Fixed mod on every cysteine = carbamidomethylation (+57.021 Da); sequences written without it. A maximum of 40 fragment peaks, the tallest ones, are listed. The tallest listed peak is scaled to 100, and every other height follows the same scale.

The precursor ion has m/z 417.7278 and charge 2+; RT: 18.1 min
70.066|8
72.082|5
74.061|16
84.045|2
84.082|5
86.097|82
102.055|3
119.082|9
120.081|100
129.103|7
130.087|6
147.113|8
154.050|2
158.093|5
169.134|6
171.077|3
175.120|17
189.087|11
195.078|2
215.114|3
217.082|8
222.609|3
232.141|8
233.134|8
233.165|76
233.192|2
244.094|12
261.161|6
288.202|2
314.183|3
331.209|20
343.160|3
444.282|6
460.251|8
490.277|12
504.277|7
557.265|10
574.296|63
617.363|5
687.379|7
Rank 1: FINEVGR
Confidence: 99%
Mods: none
Theoretical neutral mass: 833.4396 Da
Explained intensity: 76%
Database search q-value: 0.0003
Source protein: Catechol dioxygenase (SMACR_00655, A0A8S8ZV27)
Neutral mass: 833.441 Da
Stretches of unproven order: none
Assignments: 120.081 imm. F; 86.097 imm. L/I; 233.165 a2; 574.296 y5; 331.209 y3; 175.120 y1; 244.094 int(NE); 557.265 y5-NH3; 232.141 y2; 460.251 y4; 687.379 y6; 261.161 b2; 72.082 imm. V; 158.093 y1-NH3; 343.160 int(NEV); 314.183 y3-NH3; 215.114 y2-NH3; 102.055 imm. E; 84.045 imm. E-H2O

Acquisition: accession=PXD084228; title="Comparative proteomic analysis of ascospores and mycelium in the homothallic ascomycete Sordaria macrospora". Organism(s): Sordaria macrospora. The sample: genotype: wild type; medium: SWG medium. Peptides were generated by digestion with trypsin. Spectra from Q Exactive HF, fragmentation method HCD.